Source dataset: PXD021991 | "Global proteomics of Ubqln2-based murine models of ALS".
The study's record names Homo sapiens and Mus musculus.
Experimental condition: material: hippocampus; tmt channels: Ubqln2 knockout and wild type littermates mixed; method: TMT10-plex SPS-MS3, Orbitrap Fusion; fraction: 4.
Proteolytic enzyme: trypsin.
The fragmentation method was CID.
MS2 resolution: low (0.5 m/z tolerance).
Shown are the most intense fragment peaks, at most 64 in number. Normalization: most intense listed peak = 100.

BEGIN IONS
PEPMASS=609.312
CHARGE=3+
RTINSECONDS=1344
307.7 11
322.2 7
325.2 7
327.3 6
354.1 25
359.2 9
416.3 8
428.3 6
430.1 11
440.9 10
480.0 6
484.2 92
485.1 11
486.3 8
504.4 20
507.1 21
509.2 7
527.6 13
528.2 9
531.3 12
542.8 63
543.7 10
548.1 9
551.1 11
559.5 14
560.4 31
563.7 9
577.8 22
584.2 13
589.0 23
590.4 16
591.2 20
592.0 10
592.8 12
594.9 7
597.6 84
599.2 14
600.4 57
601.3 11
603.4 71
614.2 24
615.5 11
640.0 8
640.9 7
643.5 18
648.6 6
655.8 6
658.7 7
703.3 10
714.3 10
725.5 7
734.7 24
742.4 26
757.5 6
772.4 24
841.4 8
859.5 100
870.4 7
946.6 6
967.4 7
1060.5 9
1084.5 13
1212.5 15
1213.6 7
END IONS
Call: [TMT6plex]-EQGVESPGAQPASSPR
ID confidence: 90%
Modified residues: a TMT 6/10/11-plex tag on the N-terminus
Backbone bonds with an ion: 6 of 15
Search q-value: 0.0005
Protein match: Alpha-taxilin (Txlna, Q6PAM1)
Residues: 510-525
Organism: Mus musculus
Measured neutral mass: 1824.914 Da
Order taken from the database: E1-V4, G8-A9, P11-R16
Fragment annotation: y(6)++ 307.7, y(3) or b(1) 359.2, y(4)-H2O 428.3, y(10)++ 484.2, y(11)++ 527.6, b(9)++ 542.8, y(12)++ 592.8, prec-H2O+++ 603.4, y(6) 614.2, b(4) 643.5, y(15)++ or b(13)++ 734.7, y(7) 742.4, b(5) 772.4, b(6)-H2O 841.4, b(6) 859.5, y(9) 870.4, y(10) 967.4, b(9) 1084.5, b(10) 1212.5, b(10) 13C 1213.6